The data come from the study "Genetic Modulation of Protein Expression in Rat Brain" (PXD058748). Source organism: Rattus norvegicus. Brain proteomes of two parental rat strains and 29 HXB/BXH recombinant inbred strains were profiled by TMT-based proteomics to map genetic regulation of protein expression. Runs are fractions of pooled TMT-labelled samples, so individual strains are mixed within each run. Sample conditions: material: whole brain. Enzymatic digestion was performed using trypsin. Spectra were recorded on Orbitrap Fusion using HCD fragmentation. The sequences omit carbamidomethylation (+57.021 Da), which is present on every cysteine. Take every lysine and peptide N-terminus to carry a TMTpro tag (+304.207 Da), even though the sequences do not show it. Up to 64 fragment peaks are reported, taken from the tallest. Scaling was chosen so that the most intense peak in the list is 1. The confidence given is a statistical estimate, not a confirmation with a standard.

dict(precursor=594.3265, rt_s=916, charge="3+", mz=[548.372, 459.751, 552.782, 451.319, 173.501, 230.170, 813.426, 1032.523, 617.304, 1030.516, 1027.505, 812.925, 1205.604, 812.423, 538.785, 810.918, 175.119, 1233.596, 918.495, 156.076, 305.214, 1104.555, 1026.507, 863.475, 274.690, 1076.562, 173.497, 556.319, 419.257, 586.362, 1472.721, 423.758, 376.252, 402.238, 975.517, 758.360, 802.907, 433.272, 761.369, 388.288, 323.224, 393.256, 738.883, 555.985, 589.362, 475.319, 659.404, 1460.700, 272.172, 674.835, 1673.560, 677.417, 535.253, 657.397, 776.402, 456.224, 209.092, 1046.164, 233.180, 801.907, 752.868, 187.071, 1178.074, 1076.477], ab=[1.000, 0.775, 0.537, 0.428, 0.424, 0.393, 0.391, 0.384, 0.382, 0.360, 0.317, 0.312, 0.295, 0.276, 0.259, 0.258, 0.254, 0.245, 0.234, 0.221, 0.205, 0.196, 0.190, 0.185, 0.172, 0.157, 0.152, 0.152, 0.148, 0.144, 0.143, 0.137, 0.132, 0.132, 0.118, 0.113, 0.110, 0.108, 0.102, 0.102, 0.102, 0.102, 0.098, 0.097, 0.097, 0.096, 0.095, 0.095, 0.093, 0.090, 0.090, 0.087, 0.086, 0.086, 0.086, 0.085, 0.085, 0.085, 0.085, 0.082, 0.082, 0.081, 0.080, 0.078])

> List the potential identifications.
RAAAEDGEEPK (confidence 99%)

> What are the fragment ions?
548.372 is y2; 459.751 is b6++; 552.782 is b8++; 451.319 is y1; 617.304 is b9++; 1205.604 is a9; 1233.596 is b9; 918.495 is b6; 305.214 is whole tag; 1104.555 is b8; 863.475 is y5; 274.690 is y2++; 1076.562 is a8; 586.362 is b3-NH3; 402.238 is b5++; 975.517 is b7; 659.404 is y3-H2O; 677.417 is y3; 657.397 is b4-NH3

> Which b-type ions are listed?
b5, b6, b7, b8 and b9.

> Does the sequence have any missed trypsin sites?
1; cleavage was missed after R1.